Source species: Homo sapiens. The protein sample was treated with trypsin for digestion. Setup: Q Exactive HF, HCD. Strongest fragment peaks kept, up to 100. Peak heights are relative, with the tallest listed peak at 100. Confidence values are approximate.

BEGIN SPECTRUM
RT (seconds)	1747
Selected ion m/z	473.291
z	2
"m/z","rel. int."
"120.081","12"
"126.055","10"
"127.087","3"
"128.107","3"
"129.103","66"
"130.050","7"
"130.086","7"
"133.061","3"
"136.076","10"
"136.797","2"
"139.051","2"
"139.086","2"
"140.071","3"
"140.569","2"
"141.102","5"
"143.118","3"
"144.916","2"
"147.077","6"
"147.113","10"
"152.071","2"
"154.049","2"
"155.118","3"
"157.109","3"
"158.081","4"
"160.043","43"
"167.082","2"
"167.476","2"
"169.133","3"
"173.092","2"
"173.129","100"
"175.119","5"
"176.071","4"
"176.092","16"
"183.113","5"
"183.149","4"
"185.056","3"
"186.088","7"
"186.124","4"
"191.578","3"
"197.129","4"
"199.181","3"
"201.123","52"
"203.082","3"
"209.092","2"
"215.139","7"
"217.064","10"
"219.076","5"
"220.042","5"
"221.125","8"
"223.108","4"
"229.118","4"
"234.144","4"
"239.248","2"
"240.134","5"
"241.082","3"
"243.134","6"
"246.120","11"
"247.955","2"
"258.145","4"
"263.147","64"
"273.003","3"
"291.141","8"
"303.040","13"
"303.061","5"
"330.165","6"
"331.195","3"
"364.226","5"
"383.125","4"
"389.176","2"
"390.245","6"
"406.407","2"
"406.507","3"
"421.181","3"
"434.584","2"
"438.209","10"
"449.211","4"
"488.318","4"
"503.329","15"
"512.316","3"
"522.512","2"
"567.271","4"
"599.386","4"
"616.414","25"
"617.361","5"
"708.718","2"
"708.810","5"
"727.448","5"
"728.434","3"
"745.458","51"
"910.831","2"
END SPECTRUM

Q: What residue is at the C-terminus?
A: It is lysine (K).

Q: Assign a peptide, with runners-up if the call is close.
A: SLELIRSK [0.99]

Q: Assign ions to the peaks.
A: 147.113 -> y_1; 234.144 -> y_2; 390.245 -> y_3; 503.329 -> y_4; 616.414 -> y_5; 745.458 -> y_6; 201.123 -> b_2; 330.165 -> b_3; 129.103 -> y_1-H2O; 130.086 -> y_1-NH3; 599.386 -> y_5-NH3; 727.448 -> y_6-H2O; 728.434 -> y_6-NH3; 364.226 -> y_6-H2O++; 183.113 -> b_2-H2O; 173.129 -> a_2; 512.316 -> internal ELIR